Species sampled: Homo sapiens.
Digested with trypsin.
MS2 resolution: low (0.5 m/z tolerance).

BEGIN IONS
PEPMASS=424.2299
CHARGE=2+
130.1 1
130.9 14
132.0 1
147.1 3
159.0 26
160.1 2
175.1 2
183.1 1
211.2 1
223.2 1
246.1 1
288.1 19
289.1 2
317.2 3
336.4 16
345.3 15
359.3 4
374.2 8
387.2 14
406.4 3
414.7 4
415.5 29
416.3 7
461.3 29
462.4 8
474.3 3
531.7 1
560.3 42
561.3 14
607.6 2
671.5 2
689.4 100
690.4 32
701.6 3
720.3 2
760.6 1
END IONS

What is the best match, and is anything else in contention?
* SAEVSGGLK 99%

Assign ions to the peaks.
130.9 (a2) | 147.1 (y1) | 159.0 (b2) | 288.1 (b3) | 317.2 (y3) | 336.4 (y7-H2O(2+)) | 345.3 (y7(2+)) | 374.2 (y4) | 387.2 (b4) | 415.5 (p-H2O(2+)) | 461.3 (y5) | 462.4 (y5+i) | 474.3 (b5) | 560.3 (y6) | 561.3 (y6+i) | 689.4 (y7) | 690.4 (y7+i)

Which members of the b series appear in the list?
b2, b3, b4 and b5.

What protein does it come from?
Ataxin-1-like (ATXN1L, P0C7T5), residues 496 to 504.

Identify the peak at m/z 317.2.
Assignment for m/z 317.2: y3, i.e. the last 3 residues (GLK), charge 1+.